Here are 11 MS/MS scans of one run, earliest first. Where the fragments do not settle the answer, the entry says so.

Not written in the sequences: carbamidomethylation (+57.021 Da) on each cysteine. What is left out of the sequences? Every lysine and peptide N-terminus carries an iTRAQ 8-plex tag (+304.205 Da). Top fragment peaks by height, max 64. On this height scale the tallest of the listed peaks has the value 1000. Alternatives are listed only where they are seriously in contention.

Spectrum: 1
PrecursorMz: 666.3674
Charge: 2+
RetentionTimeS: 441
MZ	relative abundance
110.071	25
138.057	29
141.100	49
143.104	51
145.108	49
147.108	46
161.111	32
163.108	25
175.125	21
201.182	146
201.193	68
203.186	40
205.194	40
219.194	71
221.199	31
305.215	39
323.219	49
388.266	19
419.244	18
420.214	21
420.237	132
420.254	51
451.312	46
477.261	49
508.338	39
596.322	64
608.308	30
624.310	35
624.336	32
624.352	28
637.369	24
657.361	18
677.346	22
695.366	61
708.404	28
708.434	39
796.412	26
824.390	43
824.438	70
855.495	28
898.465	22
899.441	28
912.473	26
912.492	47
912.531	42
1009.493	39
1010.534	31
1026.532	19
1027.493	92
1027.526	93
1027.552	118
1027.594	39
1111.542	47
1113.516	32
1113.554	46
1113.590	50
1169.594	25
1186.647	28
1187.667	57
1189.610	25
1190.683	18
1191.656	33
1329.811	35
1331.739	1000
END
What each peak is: y_1 (451.31), y_2 (508.34), y_5 (855.50), y_6 (912.49), b_1 (420.24), b_2 (477.26), b_3 (624.34), b_4 (695.37), y_5-H2O 2+ (419.24), b_4-H2O (677.35), precursor-H2O 2+ (657.36), precursor (1331.74)
Proposed sequence: DGFAEGK [favoured]

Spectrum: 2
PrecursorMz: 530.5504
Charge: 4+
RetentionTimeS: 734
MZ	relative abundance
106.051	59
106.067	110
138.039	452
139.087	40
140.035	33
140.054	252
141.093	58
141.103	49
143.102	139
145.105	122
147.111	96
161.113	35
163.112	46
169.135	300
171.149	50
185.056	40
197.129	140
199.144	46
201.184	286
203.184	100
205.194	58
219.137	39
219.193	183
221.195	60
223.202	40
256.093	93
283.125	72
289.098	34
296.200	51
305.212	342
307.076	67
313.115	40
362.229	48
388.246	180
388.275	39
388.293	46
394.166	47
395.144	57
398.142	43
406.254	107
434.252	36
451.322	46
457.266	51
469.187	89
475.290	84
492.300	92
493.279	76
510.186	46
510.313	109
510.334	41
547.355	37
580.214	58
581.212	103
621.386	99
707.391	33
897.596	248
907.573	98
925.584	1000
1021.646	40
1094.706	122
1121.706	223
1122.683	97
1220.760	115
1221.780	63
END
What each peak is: none made
Proposed sequence: none found

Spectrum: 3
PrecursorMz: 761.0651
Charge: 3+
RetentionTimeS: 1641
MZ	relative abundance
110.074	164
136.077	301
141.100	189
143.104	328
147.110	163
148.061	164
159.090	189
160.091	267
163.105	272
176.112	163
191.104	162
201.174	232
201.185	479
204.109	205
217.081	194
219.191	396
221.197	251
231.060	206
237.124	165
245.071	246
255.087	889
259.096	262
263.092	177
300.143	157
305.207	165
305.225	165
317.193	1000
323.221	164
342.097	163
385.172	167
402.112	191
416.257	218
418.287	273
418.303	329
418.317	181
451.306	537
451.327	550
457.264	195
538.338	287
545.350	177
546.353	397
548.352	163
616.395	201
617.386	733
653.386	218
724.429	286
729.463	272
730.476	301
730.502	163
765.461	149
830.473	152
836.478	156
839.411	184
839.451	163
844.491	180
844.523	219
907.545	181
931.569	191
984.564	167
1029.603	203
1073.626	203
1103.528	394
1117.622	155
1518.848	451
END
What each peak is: none made
Proposed sequence: none found

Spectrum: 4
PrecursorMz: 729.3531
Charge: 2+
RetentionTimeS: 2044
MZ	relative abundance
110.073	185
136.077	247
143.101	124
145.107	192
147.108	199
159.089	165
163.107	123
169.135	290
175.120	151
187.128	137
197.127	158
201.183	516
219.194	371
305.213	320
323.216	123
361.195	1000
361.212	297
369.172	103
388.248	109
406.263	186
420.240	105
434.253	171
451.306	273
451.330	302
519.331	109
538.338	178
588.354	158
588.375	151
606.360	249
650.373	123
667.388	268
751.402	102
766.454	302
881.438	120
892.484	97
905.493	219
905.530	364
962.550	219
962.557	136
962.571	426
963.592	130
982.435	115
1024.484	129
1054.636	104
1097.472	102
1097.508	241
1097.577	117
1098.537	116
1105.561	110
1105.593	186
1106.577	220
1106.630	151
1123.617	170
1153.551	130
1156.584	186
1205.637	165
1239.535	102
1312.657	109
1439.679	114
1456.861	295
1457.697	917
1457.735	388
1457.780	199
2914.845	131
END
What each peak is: y_1 (175.12), y_2 (361.20), y_7 (1024.48), b_1 (434.25), b_4 (881.44), b_6 (1097.51), a_1 (406.26), precursor (1457.70), Imm-W (159.09), whole tag (305.21)
Proposed sequence: ENFWTDWR [uncertain]

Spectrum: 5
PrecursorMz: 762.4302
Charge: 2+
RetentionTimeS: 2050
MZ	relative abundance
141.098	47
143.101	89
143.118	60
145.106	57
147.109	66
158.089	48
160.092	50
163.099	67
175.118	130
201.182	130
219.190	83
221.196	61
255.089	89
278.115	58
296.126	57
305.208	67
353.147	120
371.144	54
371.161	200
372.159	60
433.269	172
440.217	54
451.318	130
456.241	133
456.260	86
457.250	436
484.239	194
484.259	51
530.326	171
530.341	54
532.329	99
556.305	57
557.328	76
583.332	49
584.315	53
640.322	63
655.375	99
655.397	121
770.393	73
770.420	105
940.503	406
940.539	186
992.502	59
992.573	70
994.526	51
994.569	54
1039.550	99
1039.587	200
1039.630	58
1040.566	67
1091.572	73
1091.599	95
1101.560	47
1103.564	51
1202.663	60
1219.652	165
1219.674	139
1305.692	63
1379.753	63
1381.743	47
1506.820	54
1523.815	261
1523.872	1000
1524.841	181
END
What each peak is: y_1 (175.12), y_4 (530.33), y_9 (1091.60), b_1 (433.27), b_2 (532.33), y_1-NH3 (158.09), precursor (1523.87), whole tag (305.21)
Proposed sequence: QVFTVDLLER [uncertain]; or QFSLVDELLR [outside chance]
More than one sequence is compatible with the scan.

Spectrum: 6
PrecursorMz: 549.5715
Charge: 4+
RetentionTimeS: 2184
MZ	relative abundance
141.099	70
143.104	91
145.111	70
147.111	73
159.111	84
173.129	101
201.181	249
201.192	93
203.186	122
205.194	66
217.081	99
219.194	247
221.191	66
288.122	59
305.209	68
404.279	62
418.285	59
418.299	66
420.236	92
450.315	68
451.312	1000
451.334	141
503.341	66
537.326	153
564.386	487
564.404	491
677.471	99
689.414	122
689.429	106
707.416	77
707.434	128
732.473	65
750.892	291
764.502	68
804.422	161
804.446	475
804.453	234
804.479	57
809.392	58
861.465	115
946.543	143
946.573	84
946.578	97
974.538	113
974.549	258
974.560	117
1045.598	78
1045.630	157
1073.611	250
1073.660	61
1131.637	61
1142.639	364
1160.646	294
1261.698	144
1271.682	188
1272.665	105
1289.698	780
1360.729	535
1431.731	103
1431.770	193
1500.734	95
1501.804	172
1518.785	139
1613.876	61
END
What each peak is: none made
Proposed sequence: none found

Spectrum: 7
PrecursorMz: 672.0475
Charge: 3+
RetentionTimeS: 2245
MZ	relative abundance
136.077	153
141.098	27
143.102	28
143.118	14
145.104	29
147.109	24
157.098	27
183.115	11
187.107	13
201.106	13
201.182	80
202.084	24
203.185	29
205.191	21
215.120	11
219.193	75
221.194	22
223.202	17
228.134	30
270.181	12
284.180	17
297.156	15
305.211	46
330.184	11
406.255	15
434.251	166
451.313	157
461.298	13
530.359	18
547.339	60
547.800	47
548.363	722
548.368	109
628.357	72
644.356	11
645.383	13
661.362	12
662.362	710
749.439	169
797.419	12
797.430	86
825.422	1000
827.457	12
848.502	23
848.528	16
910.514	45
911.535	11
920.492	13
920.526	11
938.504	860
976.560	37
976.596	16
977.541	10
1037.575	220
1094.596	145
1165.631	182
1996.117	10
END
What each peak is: none made
Proposed sequence: unidentified

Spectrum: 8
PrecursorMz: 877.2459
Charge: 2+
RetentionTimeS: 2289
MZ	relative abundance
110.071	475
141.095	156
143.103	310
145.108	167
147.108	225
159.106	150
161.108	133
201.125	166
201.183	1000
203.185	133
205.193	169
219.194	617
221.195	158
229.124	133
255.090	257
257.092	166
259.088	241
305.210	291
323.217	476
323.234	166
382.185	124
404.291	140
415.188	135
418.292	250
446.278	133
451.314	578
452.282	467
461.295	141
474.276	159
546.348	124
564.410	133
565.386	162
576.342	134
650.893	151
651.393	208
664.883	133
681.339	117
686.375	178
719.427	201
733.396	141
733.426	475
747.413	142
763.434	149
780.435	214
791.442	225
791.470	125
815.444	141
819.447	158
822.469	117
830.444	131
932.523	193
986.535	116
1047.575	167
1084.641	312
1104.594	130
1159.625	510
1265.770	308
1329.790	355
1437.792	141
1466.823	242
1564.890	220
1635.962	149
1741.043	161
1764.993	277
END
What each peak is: none made
Proposed sequence: unknown

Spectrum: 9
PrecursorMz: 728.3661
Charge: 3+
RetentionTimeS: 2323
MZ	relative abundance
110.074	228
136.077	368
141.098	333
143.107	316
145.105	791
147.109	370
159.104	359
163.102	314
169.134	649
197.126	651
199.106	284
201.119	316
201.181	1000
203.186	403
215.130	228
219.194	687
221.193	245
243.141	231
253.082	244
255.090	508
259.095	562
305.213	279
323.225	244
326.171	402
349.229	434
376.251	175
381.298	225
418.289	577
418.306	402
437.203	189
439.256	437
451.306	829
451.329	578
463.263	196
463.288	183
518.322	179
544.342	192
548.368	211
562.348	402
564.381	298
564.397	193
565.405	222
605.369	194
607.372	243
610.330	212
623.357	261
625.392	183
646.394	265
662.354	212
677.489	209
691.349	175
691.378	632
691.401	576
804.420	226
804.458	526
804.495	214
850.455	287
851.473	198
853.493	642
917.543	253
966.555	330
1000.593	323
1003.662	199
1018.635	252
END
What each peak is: none made
Proposed sequence: unassigned

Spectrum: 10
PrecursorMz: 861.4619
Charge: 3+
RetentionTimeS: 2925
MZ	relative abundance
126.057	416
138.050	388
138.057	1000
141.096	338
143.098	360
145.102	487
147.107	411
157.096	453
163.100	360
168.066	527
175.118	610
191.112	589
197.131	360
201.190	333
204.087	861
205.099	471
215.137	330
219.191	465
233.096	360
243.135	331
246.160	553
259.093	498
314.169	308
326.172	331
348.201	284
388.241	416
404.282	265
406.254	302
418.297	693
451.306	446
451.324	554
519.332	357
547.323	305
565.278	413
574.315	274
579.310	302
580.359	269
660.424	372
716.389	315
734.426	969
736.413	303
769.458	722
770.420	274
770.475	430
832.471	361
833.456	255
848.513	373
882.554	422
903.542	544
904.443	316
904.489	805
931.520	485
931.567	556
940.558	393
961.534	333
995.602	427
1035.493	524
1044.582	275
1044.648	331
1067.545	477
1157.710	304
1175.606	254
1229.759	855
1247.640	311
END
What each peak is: none made
Proposed sequence: no reliable match

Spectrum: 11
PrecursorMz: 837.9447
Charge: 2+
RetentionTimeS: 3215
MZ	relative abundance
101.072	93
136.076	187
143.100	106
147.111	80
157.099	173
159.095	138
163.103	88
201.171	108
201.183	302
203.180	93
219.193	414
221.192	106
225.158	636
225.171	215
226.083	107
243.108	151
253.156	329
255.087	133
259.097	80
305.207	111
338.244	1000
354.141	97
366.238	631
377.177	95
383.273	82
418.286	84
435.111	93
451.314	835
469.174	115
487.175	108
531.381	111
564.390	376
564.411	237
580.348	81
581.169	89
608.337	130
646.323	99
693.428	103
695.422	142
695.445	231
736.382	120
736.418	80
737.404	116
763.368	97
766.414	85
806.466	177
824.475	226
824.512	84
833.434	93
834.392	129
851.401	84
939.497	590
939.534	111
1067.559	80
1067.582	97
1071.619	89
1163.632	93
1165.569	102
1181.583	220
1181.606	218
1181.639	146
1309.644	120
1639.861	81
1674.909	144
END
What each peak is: none made
Proposed sequence: not identified

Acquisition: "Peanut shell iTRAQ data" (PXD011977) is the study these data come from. Species: Arachis hypogaea. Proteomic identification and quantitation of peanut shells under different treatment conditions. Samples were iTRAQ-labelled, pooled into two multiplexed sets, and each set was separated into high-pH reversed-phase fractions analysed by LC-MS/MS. The digest was prepared with trypsin. The experiment used TripleTOF 5600 as its mass spectrometer.